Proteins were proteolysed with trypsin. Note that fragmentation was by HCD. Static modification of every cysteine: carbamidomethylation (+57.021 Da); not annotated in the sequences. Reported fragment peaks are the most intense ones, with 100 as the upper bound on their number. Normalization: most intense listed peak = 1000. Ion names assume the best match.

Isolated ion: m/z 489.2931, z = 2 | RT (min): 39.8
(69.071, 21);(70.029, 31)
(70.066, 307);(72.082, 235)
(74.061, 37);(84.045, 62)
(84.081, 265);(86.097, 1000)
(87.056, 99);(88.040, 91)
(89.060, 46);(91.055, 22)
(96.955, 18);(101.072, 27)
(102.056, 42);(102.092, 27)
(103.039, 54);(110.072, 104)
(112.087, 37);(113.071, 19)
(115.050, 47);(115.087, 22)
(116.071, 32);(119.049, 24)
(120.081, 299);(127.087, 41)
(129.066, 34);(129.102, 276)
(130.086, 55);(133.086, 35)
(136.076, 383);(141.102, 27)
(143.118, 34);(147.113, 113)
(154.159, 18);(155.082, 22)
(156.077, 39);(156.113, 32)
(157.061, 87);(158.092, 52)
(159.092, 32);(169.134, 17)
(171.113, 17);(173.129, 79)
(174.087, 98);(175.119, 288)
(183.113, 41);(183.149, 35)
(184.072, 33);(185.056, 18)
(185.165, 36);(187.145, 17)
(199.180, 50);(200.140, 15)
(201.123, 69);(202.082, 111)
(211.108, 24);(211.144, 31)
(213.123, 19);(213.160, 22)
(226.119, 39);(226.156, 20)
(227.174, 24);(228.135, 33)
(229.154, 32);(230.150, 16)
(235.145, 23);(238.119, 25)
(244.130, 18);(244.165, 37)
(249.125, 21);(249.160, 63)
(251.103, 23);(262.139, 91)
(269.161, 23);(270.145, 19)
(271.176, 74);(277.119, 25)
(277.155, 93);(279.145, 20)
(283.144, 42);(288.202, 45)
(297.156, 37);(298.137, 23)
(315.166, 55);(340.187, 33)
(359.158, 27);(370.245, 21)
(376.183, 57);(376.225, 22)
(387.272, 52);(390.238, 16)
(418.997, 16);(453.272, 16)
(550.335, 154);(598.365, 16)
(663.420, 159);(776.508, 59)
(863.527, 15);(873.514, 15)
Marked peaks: y_1 175.119 | y_2 288.202 | y_3 387.272 | y_4 550.335 | y_5 663.420 | y_6 776.508 | y_7 863.527 | b_2 202.082 | b_3 315.166 | y_1-NH3 158.092 | y_2-NH3 271.176 | y_3-NH3 370.245 | b_2-H2O 184.072 | b_2-NH3 185.056 | b_3-H2O 297.156 | b_3-NH3 298.137 | a_1 87.056 | a_2 174.087 | internal SL-CO 173.129 | internal SL-H2O 183.113 | internal VI-CO 185.165 | internal LL-CO 199.180 | internal SL 201.123 | internal VI 213.160 | internal LL 227.174 | internal LY-CO 249.160 | internal LY 277.155 | internal LYV 376.225 | internal LLY 390.238 | imm. V 72.082 | imm. L/I 86.097 | imm. R-NH3 112.087 | imm. Y 136.076
Candidates:
1) NSLLYVIR [very high]
Modified residues: none
Formula: C45H76N12O12
Calculated monoisotopic mass: 976.5706 Da
Bond coverage: 7 of 7
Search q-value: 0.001